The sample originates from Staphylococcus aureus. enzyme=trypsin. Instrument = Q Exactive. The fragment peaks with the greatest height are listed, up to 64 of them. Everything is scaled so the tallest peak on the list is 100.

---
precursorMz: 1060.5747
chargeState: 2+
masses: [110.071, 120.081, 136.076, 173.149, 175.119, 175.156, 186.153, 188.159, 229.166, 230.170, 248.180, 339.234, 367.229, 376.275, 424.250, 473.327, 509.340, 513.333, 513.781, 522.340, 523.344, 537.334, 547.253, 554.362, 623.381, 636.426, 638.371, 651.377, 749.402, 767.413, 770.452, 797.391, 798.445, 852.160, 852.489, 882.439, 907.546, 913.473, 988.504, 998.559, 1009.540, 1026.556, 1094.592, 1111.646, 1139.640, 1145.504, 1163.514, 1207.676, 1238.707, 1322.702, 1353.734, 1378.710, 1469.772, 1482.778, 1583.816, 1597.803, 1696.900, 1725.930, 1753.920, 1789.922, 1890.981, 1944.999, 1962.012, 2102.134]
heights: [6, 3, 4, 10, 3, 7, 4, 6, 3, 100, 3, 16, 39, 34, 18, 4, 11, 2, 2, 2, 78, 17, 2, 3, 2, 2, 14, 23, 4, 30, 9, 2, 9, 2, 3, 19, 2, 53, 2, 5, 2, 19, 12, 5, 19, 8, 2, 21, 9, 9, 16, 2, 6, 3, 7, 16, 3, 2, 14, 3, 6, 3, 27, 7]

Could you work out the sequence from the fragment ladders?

Precursor at m/z 1060.5747 and 2+, hence neutral mass 2119.135 Da.

y series, reading in from the C-terminus, initial value water plus a proton (19.018):
y1 376.275: +357.257 = K(+229.16)
y2 523.344: +147.069 = F
y3 638.371: +115.027 = D
y4 767.413: +129.042 = E
y5 882.439: +115.026 = D
y7 1094.592: +212.153 = a gap consistent with L/I + V
y8 1207.676: +113.084 = L/I
y9 1322.702: +115.026 = D
y10 1469.772: +147.070 = F
y11 1583.816: +114.044 = N
y12 1696.900: +113.084 = L/I
y13 1753.920: +57.020 = G
Remainder from the last y ion to MH+: 366.22 = H with the terminal +229.16

b fragments, read from the N-terminus, starting with one proton (1.007):
b1 367.229: +366.222 = H with the terminal +229.16
b2 424.250: +57.021 = G
b3 537.334: +113.084 = L/I
b4 651.377: +114.043 = N
b5 798.445: +147.068 = F
b6 913.473: +115.028 = D
b7 1026.556: +113.083 = L/I
b8 1139.640: +113.084 = L/I
b9 1238.707: +99.067 = V
b10 1353.734: +115.027 = D
b11 1482.778: +129.044 = E
b12 1597.803: +115.025 = D
From the final b ion to the whole peptide (MH+ minus water): 504.33 = a gap consistent with F + K(+229.16)

The peptide in the match is [TMT6plex]-HGLNFDLLVDEDFK[TMT6plex], at 2119.136 Da by calculation. These steps cannot tell L from I.

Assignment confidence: 99%
Peaks accounted for: 376.275 is y1+, 523.344 is y2+, 638.371 is y3+, 767.413 is y4+, 882.439 is y5+, 1094.592 is y7+, 1207.676 is y8+, 1322.702 is y9+, 1469.772 is y10+, 1583.816 is y11+, 1696.900 is y12+, 1753.920 is y13+, 367.229 is b1+, 424.250 is b2+, 537.334 is b3+, 651.377 is b4+, 798.445 is b5+, 913.473 is b6+, 1026.556 is b7+, 513.781 is b7++, 1139.640 is b8+, 1238.707 is b9+, 1353.734 is b10+, 1482.778 is b11+, 1597.803 is b12+, 749.402 is y4-H2O+, 339.234 is a1+, 509.340 is a3+, 623.381 is a4+, 770.452 is a5+, 998.559 is a7+, 1111.646 is a8+, 110.071 is imm H, 120.081 is imm F, 230.170 is intact tag